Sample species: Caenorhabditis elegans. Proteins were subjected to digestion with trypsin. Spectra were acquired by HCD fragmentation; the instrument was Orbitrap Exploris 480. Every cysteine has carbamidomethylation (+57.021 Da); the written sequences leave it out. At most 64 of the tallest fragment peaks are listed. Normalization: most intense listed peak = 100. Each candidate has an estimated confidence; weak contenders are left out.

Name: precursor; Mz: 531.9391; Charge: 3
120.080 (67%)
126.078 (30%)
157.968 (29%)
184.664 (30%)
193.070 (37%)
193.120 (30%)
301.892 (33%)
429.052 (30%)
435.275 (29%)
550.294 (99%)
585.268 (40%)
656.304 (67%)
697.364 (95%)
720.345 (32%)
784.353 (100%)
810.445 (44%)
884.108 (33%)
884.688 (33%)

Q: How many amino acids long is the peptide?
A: Number of residues: 13.

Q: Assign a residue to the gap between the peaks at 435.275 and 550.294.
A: Taking the difference yields 115.019, in agreement with aspartate (D), residue mass 115.027.

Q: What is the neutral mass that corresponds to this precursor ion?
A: By the relation M = (m/z − 1.00728) × 3, M is 1592.795 Da.

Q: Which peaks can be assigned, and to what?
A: 784.353 b7; 550.294 y4; 697.364 y5; 656.304 b6; 120.080 F immonium; 810.445 y6; 585.268 b5; 435.275 y3

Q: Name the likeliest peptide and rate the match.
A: DTRPDAQIFDLFR
Match probability: 99%

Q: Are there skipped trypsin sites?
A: It has none.